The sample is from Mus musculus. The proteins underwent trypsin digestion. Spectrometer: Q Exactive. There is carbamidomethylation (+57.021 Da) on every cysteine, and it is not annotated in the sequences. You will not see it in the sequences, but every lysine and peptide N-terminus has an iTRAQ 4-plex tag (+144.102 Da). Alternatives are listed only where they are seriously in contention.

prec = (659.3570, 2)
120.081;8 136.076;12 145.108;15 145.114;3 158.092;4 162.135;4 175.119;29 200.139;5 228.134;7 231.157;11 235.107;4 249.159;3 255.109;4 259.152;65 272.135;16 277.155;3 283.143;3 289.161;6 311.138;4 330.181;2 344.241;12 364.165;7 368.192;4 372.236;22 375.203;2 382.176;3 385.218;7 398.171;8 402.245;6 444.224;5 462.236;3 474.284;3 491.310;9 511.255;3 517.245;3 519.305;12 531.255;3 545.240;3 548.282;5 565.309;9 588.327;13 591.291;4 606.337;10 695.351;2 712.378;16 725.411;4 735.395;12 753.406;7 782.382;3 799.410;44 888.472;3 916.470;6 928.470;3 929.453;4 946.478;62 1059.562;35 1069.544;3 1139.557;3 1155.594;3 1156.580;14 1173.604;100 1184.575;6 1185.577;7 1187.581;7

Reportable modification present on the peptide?
No.

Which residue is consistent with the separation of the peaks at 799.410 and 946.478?
The residue matching the gap of 147.068 is phenylalanine (F), residue mass 147.068.

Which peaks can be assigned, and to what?
b1 = 259.15; y7 = 946.48; y6 = 799.41; y8 = 1059.56; y1 = 175.12; b2 = 372.24; y2-NH3 = 272.14; y5 = 712.38; cleaved tag = 145.11; b4-H2O = 588.33; a2 = 344.24; Imm-Y = 136.08; b5-H2O = 735.40; b3 = 519.31; a1 = 231.16; b4 = 606.34; y4 = 565.31; a3 = 491.31; int. SFY = 398.17; Imm-F = 120.08; b5 = 753.41; int. FSF-H2O = 364.17; int. LN = 228.13; y3-NH3 = 385.22; y2 = 289.16; y3 = 402.25; b6 = 916.47; y4-NH3 = 548.28; int. LN-CO = 200.14; int. FS = 235.11; int. FY = 311.14; y1-NH3 = 158.09; y7-NH3 = 929.45; a5 = 725.41; int. FSFY = 545.24; int. YL-CO = 249.16; int. FSF = 382.18; int. FY-CO = 283.14; y6-NH3 = 782.38; a6 = 888.47; y7-H2O = 928.47; int. YL = 277.16; int. SFYL = 511.26; y5-NH3 = 695.35

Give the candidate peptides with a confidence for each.
NIFSFYLNR
Posterior probability: 99%

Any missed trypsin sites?
Missed cleavages: none.